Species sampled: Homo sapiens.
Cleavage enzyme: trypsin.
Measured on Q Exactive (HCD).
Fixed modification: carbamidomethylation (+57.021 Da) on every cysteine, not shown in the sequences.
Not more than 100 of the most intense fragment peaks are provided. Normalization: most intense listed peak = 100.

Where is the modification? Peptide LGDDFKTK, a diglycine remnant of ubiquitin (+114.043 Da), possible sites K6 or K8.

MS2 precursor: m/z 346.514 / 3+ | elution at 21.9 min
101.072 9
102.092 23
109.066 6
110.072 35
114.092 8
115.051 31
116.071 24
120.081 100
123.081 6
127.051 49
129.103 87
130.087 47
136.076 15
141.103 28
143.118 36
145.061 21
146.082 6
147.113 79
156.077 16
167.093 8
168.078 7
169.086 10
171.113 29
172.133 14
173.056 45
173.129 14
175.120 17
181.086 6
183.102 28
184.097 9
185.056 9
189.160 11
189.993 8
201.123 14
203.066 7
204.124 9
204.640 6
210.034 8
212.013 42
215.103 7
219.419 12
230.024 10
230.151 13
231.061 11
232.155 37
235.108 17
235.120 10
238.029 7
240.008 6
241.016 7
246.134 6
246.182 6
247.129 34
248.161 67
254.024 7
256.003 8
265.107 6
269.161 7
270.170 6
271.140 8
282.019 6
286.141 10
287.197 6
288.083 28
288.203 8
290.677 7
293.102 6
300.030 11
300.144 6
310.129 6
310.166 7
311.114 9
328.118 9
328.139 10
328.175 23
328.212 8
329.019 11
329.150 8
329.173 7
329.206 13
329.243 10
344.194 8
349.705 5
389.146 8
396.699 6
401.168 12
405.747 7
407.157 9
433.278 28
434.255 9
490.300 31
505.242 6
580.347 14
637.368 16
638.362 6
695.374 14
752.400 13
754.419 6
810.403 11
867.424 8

Agreement with y(1) at 147.113 and y(2) at 248.161 is found for K6 but not for K8. K6 is the site: LGDDFK(gg)TK.

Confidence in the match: 99%
Ions assigned:
| m/z | ion |
|---|---|
| 116.071 | y(2)-NH3++ |
| 120.081 | F immonium |
| 129.103 | y(1)-H2O |
| 130.087 | y(1)-NH3 |
| 143.118 | a(2) |
| 147.113 | y(1) |
| 171.113 | b(2) |
| 230.151 | y(2)-H2O |
| 248.161 | y(2) |
| 286.141 | b(3) |
| 288.083 | internal GDD |
| 401.168 | b(4) |
| 490.300 | y(3) |
| 505.242 | internal DFK(gg) |
| 637.368 | y(4) |
| 752.400 | y(5) |
| 867.424 | y(6) |